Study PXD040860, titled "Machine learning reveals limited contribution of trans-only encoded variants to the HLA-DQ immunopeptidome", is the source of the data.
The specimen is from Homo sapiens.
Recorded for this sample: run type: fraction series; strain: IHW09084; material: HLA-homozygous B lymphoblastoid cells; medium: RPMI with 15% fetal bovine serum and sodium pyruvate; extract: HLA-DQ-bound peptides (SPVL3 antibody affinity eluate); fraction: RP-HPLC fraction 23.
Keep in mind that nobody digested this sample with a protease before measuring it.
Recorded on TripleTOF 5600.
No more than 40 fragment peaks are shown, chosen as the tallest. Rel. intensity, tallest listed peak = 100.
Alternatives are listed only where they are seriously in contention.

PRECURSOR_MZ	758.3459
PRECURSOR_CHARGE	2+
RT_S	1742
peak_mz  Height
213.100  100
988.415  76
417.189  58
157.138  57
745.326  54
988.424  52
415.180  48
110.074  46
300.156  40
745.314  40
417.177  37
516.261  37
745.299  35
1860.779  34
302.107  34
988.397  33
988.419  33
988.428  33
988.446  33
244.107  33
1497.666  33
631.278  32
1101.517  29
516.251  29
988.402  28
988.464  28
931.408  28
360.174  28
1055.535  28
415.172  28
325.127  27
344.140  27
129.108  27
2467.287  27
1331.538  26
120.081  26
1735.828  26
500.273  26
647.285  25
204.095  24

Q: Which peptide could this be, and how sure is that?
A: LADDLGWNDVGFHG
ID confidence: secure
Other contenders: none

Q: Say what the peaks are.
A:
mz,ion
213.100,y2
417.189,y4
516.261,y5
631.278,y6
745.326,y7
931.408,y8
988.428,y9
1101.517,y10
300.156,b3
415.180,b4
110.074,imm. H
120.081,imm. F

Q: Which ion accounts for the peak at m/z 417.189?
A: Ion: y4. m/z: 417.189. Corresponds to the last 4 residues (GFHG), charge 1+.

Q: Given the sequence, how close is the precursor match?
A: Theoretical m/z 758.3468; mass error -1.2 ppm.

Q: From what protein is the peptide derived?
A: Arylsulfatase B (ARSB, P15848), residues 51 to 64.

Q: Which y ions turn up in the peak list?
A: y2, y4, y5, y6, y7, y8, y9 and y10.